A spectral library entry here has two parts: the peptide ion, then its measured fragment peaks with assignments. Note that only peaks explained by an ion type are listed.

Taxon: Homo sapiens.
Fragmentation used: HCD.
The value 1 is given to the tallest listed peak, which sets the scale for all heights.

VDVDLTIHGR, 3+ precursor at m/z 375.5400
110.0714 / 0.11 H immonium
175.1190 / 0.19 y1
185.1042 / 0.04 y3^2
187.1076 / 1.00 a2
187.1436 / 0.08 internal-LT-CO
201.1232 / 0.25 internal-DL-CO
215.1025 / 0.53 b2
215.1377 / 0.05 internal-LT
229.1190 / 0.04 internal-DL
232.1400 / 0.30 y2
241.6446 / 0.04 y4^2
292.1687 / 0.13 y5^2
312.1550 / 0.10 internal-DLT-H2O
330.1307 / 0.34 internal-DVD
330.1658 / 0.06 internal-DLT
348.7111 / 0.14 y6^2
352.1712 / 0.05 y3-NH3
369.1992 / 0.54 y3
406.2262 / 0.17 y7^2
482.2824 / 0.52 y4
583.3312 / 0.84 y5
696.4163 / 0.45 y6
793.4279 / 0.06 y7-H2O
794.4185 / 0.06 y7-NH3
811.4399 / 0.90 y7
Confidence: confident, 99%

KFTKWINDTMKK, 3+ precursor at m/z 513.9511
120.0802 / 0.04 F immonium
129.1019 / 1.00 y1-H2O
130.0859 / 0.14 y1-NH3
147.1122 / 0.15 y1
159.0911 / 0.07 W immonium
212.1403 / 0.02 internal-TK-H2O
230.1490 / 0.07 internal-TK
260.1429 / 0.04 internal-MK
275.2060 / 0.06 y2
377.2182 / 0.02 b3
416.2296 / 0.02 internal-TKW
505.3155 / 0.02 b4
507.2946 / 0.05 y4
508.2743 / 0.11 prec-NH3^3
563.2992 / 0.03 internal-FTKW
582.3169 / 0.03 y9^2
622.3165 / 0.04 y5
632.8388 / 0.05 y10^2
697.3681 / 0.03 b11^2
697.8629 / 0.03 y11-NH3^2
706.3700 / 0.09 y11^2
736.3640 / 0.12 y6
849.4469 / 0.06 y7
1035.5276 / 0.08 y8
Confidence: confident, 99%

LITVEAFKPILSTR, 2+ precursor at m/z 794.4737
120.0806 / 0.16 F immonium
173.1279 / 0.14 internal-TV-CO
175.1180 / 0.15 y1
197.1275 / 0.07 internal-IT-H2O
199.1797 / 0.40 a2
201.1227 / 0.29 internal-TV
215.1384 / 0.08 internal-IT
227.1746 / 0.37 b2
310.2110 / 0.33 b3-H2O
328.2218 / 0.15 b3
581.3285 / 0.10 y10^2
681.3895 / 0.84 y12^2
686.4165 / 1.00 y6
814.5027 / 0.32 y7
961.5803 / 0.64 y8
1032.6117 / 0.63 y9
1161.6586 / 0.62 y10
1260.7122 / 0.10 y11
1361.7705 / 0.39 y12
Confidence: confident, 99%

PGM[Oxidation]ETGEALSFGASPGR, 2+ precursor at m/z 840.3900
175.1189 / 0.16 y1
302.1191 / 0.18 b3
329.1919 / 1.00 y3
416.2260 / 0.86 y4
544.2844 / 0.58 y6
691.3515 / 0.66 y7
778.3910 / 0.94 y8
789.3000 / 0.17 b8
891.4695 / 0.22 y9
962.5065 / 0.54 y10
1148.5762 / 0.28 y12
Confidence: confident, 99%